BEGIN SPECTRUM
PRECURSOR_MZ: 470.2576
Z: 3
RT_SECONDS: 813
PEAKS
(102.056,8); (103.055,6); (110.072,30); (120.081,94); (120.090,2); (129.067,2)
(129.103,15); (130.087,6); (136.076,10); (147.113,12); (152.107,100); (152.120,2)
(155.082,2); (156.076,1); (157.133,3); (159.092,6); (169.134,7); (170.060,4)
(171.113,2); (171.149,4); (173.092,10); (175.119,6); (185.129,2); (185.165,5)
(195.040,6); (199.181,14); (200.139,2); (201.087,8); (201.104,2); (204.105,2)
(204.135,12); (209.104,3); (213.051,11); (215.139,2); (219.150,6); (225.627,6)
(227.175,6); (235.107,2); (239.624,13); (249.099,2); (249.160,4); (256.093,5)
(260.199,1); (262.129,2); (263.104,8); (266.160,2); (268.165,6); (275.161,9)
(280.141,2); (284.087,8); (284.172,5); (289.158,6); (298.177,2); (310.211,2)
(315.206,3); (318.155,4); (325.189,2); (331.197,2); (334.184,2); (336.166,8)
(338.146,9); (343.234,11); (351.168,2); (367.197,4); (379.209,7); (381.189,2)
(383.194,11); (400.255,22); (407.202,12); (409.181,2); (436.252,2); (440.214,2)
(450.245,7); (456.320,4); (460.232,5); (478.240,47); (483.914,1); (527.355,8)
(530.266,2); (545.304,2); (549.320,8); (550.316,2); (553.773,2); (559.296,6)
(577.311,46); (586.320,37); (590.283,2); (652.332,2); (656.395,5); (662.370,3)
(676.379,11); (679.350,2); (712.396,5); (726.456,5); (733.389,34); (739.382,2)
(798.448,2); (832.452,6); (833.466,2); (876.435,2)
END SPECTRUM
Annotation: 147.113 [y1] | 204.135 [y2] | 400.255 [y3] | 586.320 [y5] | 733.389 [y6] | 367.197 [y6^2+] | 832.452 [y7] | 336.166 [b3] | 407.202 [b4] | 204.105 [b4^2+] | 478.240 [b5] | 239.624 [b5^2+] | 577.311 [b6] | 289.158 [b6^2+] | 676.379 [b7] | 129.103 [y1-H2O] | 130.087 [y1-NH3] | 318.155 [b3-H2O] | 460.232 [b5-H2O] | 559.296 [b6-H2O] | 171.113 [a2] | 379.209 [a4] | 450.245 [a5] | 209.104 [int HA] | 235.107 [int FD-CO] | 263.104 [int FD] | 268.165 [int AK(cr)] | 280.141 [int HAA] | 325.189 [int AK(cr)G] | 381.189 [int THAA] | 383.194 [int DAK(cr)] | 440.214 [int DAK(cr)G] | 110.072 [Imm-H] | 120.081 [Imm-F]
First choice: PTHAAVVFDAK(cr)GK (confidence 90%)
Modified residues: crotonylation on K11 | Theoretical neutral mass: 1407.7510 Da | Intensity explained: 56% | Backbone bonds with an ion: 9 of 12 | From protein: DNA polymerase I (polA, P00582) | Position in protein: 55-67 | Organism: Escherichia coli

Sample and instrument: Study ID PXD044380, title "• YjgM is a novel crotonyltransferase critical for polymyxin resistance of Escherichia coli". The sample derives from Escherichia coli. The study asks whether lysine crotonylation occurs in Escherichia coli and how the crotonyltransferase YjgM affects polymyxin resistance through crotonylation of PmrA. Crotonylated peptides were enriched from whole-cell protein digests and analysed by LC-MS/MS. Only one wild-type run is deposited here. Sample details: material: whole-cell protein; genotype: wild type; extract: crotonyl-lysine peptide enrichment. enzyme=trypsin. Precursors were fragmented using HCD; instrument: Q Exactive.